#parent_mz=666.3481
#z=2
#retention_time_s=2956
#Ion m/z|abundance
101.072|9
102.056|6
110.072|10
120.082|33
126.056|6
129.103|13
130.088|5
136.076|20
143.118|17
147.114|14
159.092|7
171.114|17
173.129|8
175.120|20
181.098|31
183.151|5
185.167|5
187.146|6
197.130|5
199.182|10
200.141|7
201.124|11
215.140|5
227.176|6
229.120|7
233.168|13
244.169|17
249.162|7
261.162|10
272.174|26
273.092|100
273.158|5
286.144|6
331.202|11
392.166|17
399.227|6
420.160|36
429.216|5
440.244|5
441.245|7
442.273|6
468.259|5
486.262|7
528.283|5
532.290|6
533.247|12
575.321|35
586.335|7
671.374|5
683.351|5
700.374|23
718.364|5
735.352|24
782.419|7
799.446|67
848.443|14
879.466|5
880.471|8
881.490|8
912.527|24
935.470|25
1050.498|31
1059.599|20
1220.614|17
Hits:
1. [Formyl]-PM[Oxidation]FIVNTNVPR, probability 65%
2. [Formyl]-P[Oxidation]MFIVNTNVPR, probability 25%
Same sequence; the site is what is uncertain.
Protein match: Macrophage migration inhibitory factor (MIF, P14174)
Residues: 2-12
Observed mass: 1330.682 Da
What each peak is (top candidate): {"120.082": "F immonium", "126.056": "b1", "175.120": "y1", "197.130": "internal VP", "233.168": "internal FI-CO", "261.162": "internal FI", "272.174": "y2", "273.092": "b2", "392.166": "a3", "420.160": "b3", "468.259": "y4-NH3", "533.247": "b4", "586.335": "y5", "683.351": "y6-NH3", "700.374": "y6", "782.419": "y7-NH3", "799.446": "y7", "912.527": "y8", "1059.599": "y9"}

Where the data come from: The sample was sourced from Homo sapiens. Sample details: material: kidney biopsy, formalin-fixed paraffin-embedded; clinical group: focal segmental glomerulosclerosis (children). Protease used: trypsin. Tandem mass spectra were obtained on Q Exactive HF by means of HCD fragmentation.